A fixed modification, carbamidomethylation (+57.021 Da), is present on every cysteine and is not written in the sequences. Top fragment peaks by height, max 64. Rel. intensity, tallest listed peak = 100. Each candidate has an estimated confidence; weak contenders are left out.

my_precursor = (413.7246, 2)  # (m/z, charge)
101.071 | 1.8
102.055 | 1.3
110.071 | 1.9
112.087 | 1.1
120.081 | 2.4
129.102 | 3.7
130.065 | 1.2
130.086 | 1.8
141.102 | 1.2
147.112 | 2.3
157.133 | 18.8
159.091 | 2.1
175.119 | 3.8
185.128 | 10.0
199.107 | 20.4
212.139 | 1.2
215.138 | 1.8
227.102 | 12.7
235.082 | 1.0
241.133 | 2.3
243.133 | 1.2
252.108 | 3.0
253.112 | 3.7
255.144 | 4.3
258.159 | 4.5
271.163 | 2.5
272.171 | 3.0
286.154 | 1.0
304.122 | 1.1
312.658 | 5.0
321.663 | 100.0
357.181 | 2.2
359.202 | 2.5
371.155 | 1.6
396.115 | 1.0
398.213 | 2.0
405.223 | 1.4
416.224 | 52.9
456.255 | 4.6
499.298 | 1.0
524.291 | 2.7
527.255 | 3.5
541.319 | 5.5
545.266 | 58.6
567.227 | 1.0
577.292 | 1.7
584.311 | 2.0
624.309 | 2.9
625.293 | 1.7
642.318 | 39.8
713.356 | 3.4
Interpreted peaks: 175.119 y1, 272.171 y2, 359.202 y3, 416.224 y4, 545.266 y5, 642.318 y6, 321.663 y6^2+, 713.356 y7, 357.181 y7^2+, 185.128 b2, 255.144 y2-NH3, 398.213 y4-H2O, 527.255 y5-H2O, 624.309 y6-H2O, 625.293 y6-NH3, 312.658 y6-H2O^2+, 157.133 a2, 199.107 int PE-CO, 227.102 int PE, 371.155 int PEGS, 102.055 Imm-E, 112.087 Imm-R-NH3
Hits: {"LAPEGSPR": 0.99}
Modified residues: none
Bonds covered: 7 of 7
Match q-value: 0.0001
Protein: Fimbrin (LOC116306387, A0A6P8J2J9)
Measured neutral mass: 825.435 Da
Order taken from the database: none

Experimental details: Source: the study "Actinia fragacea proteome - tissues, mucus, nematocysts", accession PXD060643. organism=Actinia fragacea. Sample details: material: nematocysts; extract: SDT buffer protein extract, trypsin digest. The proteins were cleaved with trypsin. Instrument used: Q Exactive HF.